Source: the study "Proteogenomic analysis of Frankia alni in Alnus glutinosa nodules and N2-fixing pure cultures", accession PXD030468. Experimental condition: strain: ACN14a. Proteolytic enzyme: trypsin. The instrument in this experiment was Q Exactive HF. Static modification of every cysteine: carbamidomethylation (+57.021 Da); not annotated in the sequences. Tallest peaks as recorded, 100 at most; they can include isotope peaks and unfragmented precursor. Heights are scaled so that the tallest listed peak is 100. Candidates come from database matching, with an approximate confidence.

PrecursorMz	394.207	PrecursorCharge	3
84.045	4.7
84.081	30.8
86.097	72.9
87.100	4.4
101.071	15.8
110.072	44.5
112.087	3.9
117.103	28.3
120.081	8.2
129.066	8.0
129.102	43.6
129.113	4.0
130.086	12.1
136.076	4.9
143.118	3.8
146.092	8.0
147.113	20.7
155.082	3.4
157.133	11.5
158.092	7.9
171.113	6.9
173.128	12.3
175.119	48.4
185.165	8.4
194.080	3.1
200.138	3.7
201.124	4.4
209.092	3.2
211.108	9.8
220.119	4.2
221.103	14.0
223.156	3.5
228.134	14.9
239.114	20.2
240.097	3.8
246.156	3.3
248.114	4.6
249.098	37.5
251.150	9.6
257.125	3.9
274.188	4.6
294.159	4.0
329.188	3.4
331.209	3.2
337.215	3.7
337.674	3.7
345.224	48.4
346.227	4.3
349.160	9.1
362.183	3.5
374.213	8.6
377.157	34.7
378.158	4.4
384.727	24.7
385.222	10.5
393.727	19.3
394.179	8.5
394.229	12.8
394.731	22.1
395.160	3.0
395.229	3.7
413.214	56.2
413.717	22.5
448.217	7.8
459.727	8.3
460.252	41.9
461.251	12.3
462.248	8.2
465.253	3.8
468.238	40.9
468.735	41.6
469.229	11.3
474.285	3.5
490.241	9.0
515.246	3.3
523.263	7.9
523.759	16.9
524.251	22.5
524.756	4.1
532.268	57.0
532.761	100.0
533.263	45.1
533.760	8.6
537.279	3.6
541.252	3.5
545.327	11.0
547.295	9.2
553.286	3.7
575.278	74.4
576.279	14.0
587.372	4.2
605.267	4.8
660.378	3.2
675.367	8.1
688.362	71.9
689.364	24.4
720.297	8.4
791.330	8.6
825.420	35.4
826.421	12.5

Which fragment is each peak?
175.119 is y1 +R | 274.188 is y2 +V | 345.224 is y3 +A | 460.252 is y4 +D | 575.278 is y5 +D | 688.362 is y6 +L | 825.420 is y7 +H | 413.214 is y7²⁺ | 228.134 is b2 +VQ | 158.092 is y1-NH3 | 468.238 is y8-H2O²⁺ | 468.735 is y8-NH3²⁺ | 532.268 is y9-H2O²⁺ | 532.761 is y9-NH3²⁺ | 211.108 is b2-NH3 | 200.138 is a2 | 143.118 is int AV-CO | 171.113 is int AV | 223.156 is int HL-CO | 251.150 is int HL | 257.125 is int QQ | 84.045 is Q-NH3 immonium | 86.097 is L/I immonium | 101.071 is Q immonium | 110.072 is H immonium | 112.087 is R-NH3 immonium | 129.113 is R immonium | 87.100 is L/I immonium+i | 346.227 is y3+i | 413.717 is y7²⁺+i | 461.251 is y4+i | 533.263 is y9-NH3²⁺+i | 576.279 is y5+i | 689.364 is y6+i | 826.421 is y7+i

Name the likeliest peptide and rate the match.
VQQHLDDAVR [99%]